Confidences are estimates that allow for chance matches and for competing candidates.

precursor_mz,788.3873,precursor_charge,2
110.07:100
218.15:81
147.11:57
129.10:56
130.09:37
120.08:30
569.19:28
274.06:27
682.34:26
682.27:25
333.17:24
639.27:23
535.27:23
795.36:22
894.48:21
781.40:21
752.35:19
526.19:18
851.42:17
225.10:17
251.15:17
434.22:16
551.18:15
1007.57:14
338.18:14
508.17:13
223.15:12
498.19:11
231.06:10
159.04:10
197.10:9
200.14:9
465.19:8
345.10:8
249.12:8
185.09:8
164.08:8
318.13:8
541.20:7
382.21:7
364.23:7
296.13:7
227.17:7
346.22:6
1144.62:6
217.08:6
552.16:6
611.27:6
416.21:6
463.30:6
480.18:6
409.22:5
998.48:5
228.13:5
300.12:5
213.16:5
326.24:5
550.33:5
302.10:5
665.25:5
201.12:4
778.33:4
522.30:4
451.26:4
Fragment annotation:
  147.11 y1
  218.15 y2
  333.17 y3
  434.22 y4
  535.27 y5
  682.34 y6
  781.40 y7
  894.48 y8
  1007.57 y9
  1144.62 y10
  159.04 b1
  274.06 b2
  345.10 b3
  569.19 b5
  682.27 b6
  795.36 b7
  129.10 y1-18
  130.09 y1-17
  200.14 y2-18
  201.12 y2-17
  416.21 y4-18
  551.18 b5-18
  552.16 b5-17
  665.25 b6-17
  778.33 b7-17
  541.20 a5
  197.10 int(SH-28)
  213.16 int(LV)
  217.08 int(TD)
  223.15 int(HL-28)
  225.10 int(SH)
  227.17 int(LL)
  249.12 int(FT)
  251.15 int(HL)
  296.13 int(ASH)
  300.12 int(TTD-18)
  318.13 int(TTD)
  326.24 int(LLV)
  338.18 int(SHL)
  364.23 int(HLL)
  409.22 int(ASHL)
  451.26 int(SHLL)
  463.30 int(HLLV)
  465.19 int(FTTD)
  110.07 Imm-H
  120.08 Imm-F
Candidate: (carb)-N(deam)DASHLLVFTTDAK, 0.99
PTMs: carbamylation on the N-terminus and deamidation on N1
Molecular formula: C68H106N18O25
Bond coverage: 13 of 13
Protein: Integrin beta-3 (ITGB3, P05106)
Residues: 266-279
Order not shown by the fragments: none

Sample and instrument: The biological source of the sample is Homo sapiens. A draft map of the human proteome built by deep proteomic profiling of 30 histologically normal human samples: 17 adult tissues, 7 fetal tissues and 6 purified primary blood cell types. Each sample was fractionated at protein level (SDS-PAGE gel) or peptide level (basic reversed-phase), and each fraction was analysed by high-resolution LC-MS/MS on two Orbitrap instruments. Experimental condition: clinical group: histologically normal; time: adult; material: platelets; extract: basic reversed-phase peptide fractionation; method: basic reversed-phase fractionation, LTQ Orbitrap Velos; fraction: 08. The enzyme used for digestion was trypsin. These are HCD spectra.